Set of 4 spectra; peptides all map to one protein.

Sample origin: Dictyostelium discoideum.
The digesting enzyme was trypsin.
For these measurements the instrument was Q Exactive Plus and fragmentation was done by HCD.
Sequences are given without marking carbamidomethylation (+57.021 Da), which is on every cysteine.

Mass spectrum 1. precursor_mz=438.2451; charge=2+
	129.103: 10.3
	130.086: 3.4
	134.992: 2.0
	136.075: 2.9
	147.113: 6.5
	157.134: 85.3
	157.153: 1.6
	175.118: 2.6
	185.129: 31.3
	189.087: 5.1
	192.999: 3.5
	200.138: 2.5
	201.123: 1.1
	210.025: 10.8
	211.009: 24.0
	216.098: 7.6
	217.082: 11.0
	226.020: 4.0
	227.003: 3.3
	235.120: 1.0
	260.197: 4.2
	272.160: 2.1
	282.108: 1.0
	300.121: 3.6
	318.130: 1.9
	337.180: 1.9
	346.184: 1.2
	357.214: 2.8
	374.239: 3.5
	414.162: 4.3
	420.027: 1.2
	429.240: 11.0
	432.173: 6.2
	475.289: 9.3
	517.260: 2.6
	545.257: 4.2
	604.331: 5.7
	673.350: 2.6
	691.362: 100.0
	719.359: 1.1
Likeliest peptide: AISETNIK (prob. 0.99)
Fragment ions: y_1 = 147.113, y_2 = 260.197, y_3 = 374.239, y_4 = 475.289, y_5 = 604.331, y_6 = 691.362, y_6 2+ = 346.184, b_2 = 185.129, b_3 = 272.160, y_1-H2O = 129.103, y_1-NH3 = 130.086, y_3-NH3 = 357.214, y_6-H2O = 673.350, y_6-H2O 2+ = 337.180, a_2 = 157.134, prec-H2O 2+ = 429.240, internal SE-CO = 189.087, internal IS = 201.123, internal TN = 216.098, internal SE = 217.082, internal SET-H2O = 300.121, internal SET = 318.130, internal SETN = 432.173

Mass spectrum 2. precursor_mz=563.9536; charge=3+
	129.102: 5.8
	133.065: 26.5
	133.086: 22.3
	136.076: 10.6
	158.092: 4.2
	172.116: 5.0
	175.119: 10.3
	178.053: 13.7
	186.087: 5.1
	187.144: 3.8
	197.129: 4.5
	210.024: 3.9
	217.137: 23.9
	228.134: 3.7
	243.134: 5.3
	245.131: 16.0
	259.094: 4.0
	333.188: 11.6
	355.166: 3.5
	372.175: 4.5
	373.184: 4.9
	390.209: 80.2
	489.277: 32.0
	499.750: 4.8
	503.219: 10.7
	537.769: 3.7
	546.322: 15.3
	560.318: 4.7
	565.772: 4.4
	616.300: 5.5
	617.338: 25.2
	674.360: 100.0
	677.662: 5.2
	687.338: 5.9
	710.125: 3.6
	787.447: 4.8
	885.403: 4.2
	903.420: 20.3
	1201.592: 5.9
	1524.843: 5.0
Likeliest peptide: MLEELADTLGGAVGASR (prob. 0.99)
Fragment ions: y_1 = 175.119, y_3 = 333.188, y_4 = 390.209, y_5 = 489.277, y_6 = 560.318, y_7 = 617.338, y_8 = 674.360, y_9 = 787.447, b_2 = 245.131, b_4 = 503.219, b_5 = 616.300, b_6 = 687.338, b_8 = 903.420, b_12 = 1201.592, y_1-NH3 = 158.092, y_4-NH3 = 373.184, b_8-H2O = 885.403, a_2 = 217.137, internal GGA = 186.087, internal LGG = 228.134, internal LE = 243.134, internal EE = 259.094, internal LEE = 372.175

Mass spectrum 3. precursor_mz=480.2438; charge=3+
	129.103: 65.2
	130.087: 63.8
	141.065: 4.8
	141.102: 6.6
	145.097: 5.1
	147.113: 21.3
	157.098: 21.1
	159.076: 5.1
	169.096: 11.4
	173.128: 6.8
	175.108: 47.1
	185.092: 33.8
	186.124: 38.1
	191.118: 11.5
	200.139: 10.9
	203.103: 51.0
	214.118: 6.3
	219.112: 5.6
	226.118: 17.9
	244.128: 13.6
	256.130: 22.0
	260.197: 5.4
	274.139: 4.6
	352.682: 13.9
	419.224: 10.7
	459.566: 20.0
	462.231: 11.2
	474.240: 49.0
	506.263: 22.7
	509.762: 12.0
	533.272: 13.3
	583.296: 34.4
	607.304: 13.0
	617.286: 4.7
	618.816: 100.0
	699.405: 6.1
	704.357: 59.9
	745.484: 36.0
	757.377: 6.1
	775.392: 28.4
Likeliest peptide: TTAFDKAPTSGGSAK (prob. 0.99)
Fragment ions: y_1 = 147.113, y_5 = 419.224, y_6 = 506.263, y_7 = 607.304, y_8 = 704.357, y_8 2+ = 352.682, y_9 = 775.392, y_11 2+ = 509.762, y_12 2+ = 583.296, y_13 2+ = 618.816, b_2 = 203.103, b_3 = 274.139, y_1-H2O = 129.103, y_1-NH3 = 130.087, y_2-H2O = 200.139, y_9-H2O = 757.377, b_2-H2O = 185.092, b_3-H2O = 256.130, a_2 = 175.108, prec-H2O 3+ = 474.240, internal SA-H2O = 141.065, internal AP-CO = 141.102, internal SA = 159.076, internal AP = 169.096, internal AF-CO = 191.118, internal AF = 219.112, internal DK = 244.128, internal AFDK = 462.231

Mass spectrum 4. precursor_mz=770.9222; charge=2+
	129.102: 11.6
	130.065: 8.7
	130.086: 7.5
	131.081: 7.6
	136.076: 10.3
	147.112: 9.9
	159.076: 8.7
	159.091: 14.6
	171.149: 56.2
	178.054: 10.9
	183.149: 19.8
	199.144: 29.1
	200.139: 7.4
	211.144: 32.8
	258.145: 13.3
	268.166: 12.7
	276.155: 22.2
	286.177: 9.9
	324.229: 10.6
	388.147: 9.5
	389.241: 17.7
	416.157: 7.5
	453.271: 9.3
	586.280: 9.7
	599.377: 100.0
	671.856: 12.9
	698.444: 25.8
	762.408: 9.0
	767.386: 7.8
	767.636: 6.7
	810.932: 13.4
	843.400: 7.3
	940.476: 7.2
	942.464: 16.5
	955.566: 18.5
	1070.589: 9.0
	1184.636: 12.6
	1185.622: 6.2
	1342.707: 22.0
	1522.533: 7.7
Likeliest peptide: VVSANDWAVPLIEK (prob. 0.99)
Fragment ions: y_1 = 147.112, y_2 = 276.155, y_3 = 389.241, y_5 = 599.377, y_6 = 698.444, y_8 = 955.566, y_9 = 1070.589, y_10 = 1184.636, y_12 = 1342.707, y_12 2+ = 671.856, b_2 = 199.144, b_3 = 286.177, b_6 = 586.280, b_8 = 843.400, b_9 = 942.464, y_1-H2O = 129.102, y_1-NH3 = 130.086, y_2-H2O = 258.145, b_3-H2O = 268.166, a_2 = 171.149, prec-NH3 2+ = 762.408, internal SA-CO = 131.081, internal SA = 159.076, internal PL-CO = 183.149, internal PL = 211.144, internal PLI = 324.229, internal SAND = 388.147, internal NDW = 416.157, internal PLIE = 453.271, imm(W) = 159.091

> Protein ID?
Electron transfer flavoprotein subunit alpha, mitochondrial (etfa, Q54FD7).

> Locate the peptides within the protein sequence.
TTAFDKAPTSGGSAK (183-197), VVSANDWAVPLIEK (198-211), AISETNIK (212-219), MLEELADTLGGAVGASR (254-270).

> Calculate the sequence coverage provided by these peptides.
Covered: 54 of 355 residues = 15%.